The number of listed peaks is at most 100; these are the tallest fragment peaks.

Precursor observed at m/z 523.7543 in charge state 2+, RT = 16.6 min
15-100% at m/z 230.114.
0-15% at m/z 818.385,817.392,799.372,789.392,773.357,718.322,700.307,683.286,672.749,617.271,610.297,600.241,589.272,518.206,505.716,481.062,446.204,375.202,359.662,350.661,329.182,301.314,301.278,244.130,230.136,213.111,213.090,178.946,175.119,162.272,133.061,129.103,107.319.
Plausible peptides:
* KDNC(+57.02)VTVPN 0.99
Precursor mass error: +7.4 ppm; Bonds covered: 6 of 8; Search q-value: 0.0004; Measured neutral mass: 1045.494 Da; Specificity: one end was not made by the enzyme; Order not fixed by the main ion series: K1-D2, N3-C4
Peak assignments:
133.061 → y1+
213.090 → y2-NH3+
230.114 → y2+
244.130 → b2+
329.182 → y3+
350.661 → b6-H2O++
359.662 → b6++
518.206 → b4+
600.241 → b5-NH3+
617.271 → b5+
700.307 → b6-H2O+
718.322 → b6+
789.392 → a7+
799.372 → b7-H2O+
817.392 → b7+

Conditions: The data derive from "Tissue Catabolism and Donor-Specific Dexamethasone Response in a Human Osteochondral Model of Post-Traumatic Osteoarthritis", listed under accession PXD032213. The sample was taken from Homo sapiens. Digestion protease: trypsin. Spectra from Q Exactive HF-X, fragmentation method HCD.